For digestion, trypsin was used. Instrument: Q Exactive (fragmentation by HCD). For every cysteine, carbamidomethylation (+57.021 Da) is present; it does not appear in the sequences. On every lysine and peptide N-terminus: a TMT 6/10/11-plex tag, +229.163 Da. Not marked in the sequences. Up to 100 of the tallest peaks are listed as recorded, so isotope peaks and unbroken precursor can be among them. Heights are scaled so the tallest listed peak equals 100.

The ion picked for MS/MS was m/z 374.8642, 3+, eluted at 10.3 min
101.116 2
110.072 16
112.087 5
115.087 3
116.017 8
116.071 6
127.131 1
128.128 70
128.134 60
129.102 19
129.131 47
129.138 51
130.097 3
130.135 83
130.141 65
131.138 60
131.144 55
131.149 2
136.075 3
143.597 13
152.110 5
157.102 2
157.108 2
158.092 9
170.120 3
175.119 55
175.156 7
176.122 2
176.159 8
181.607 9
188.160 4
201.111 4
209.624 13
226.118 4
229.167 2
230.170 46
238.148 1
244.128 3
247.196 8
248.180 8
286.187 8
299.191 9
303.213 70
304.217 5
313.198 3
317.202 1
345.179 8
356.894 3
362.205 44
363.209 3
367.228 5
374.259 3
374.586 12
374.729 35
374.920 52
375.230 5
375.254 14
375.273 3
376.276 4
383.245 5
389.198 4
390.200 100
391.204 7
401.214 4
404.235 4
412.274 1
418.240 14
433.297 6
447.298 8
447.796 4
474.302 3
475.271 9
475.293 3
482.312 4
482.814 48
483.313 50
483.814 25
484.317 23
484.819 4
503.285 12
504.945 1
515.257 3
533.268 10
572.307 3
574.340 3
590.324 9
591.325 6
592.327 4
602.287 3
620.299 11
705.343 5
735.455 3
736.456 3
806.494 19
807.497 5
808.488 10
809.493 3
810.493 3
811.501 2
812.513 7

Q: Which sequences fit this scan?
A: CLSTEQR (85%); alternatively anything else (15%)

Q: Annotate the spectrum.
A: 390.20 b1, 130.14 reporter, 128.13 reporter, 130.14 reporter, 131.14 reporter, 128.13 reporter, 175.12 y1, 131.14 reporter, 129.14 reporter, 129.13 reporter, 230.17 cleaved tag, 362.21 a1, 503.29 b2, 620.30 y5, 533.27 y4, 158.09 y1-NH3, 391.20 b1 M+1, 112.09 immonium R-NH3, 515.26 y4-H2O, 602.29 y5-H2O, 572.31 b3-H2O, 363.21 a1 M+1, 475.29 a2, 157.11 y1-H2O, 176.12 y1 M+1, 131.15 reporter, 127.13 reporter